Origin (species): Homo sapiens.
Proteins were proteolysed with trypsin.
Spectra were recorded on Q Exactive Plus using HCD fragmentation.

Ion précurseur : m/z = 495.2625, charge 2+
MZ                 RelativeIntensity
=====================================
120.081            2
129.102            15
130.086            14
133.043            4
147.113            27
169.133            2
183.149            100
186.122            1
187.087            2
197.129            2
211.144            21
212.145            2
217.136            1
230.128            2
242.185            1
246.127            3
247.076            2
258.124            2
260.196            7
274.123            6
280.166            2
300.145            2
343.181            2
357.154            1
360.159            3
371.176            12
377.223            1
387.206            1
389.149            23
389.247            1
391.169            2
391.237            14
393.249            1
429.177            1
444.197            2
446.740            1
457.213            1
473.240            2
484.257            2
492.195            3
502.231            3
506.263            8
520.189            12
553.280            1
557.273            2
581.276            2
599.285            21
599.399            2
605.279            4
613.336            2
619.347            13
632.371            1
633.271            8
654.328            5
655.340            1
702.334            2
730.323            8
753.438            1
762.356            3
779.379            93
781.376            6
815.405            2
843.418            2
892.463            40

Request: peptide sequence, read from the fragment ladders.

The precursor ion at m/z 495.2625 carries charge 2+, so its neutral mass is 988.510 Da.

Series: y; read from: C-terminus; start: water plus a proton (19.018):
y1 147.113: +128.095 = K
y2 260.196: +113.083 = L/I
y3 391.237: +131.041 = M
y4 506.263: +115.026 = D
y5 619.347: +113.084 = L/I
y6 779.379: +160.032 = C(+57.02)
y7 892.463: +113.084 = L/I
MH+ - last y ion: 97.05 = P

b series | from N-terminus | start H+ (1.007):
b2 211.144: +210.137 = perhaps L/I + P (order unknown)
b3 371.176: +160.032 = C(+57.02)
b4 484.257: +113.081 = L/I
b5 599.285: +115.028 = D
b6 730.323: +131.038 = M
b7 843.418: +113.095 = L/I
The whole peptide (MH+ - H2O) lies 128.09 above the last b ion, matching K

Matched peptide: PIC[Carbamidomethyl]LDMLK. Calculated mass: 988.509 Da. Telling L from I takes more than these masses.

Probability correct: 99%
Peaks accounted for: 129.10 = y1-18, 130.09 = y1-17, 133.04 = Imm-C(cam), 147.11 = y1, 183.15 = a2, 211.14 = b2, 242.19 = y2-18, 246.13 = int(IC[Carbamidomethyl]-28), 247.08 = int(DM), 260.20 = y2, 274.12 = int(IC[Carbamidomethyl]), 343.18 = a3, 360.16 = int(LDM), 371.18 = b3, 387.21 = int(IC[Carbamidomethyl]L), 389.15 = int(C[Carbamidomethyl]LD), 391.24 = y3, 446.74 = y7^2, 473.24 = int(LDML), 484.26 = b4, 502.23 = int(IC[Carbamidomethyl]LD), 506.26 = y4, 520.19 = int(C[Carbamidomethyl]LDM), 581.28 = b5-18, 599.29 = b5, 619.35 = y5, 702.33 = a6, 730.32 = b6, 762.36 = y6-17, 779.38 = y6, 843.42 = b7, 892.46 = y7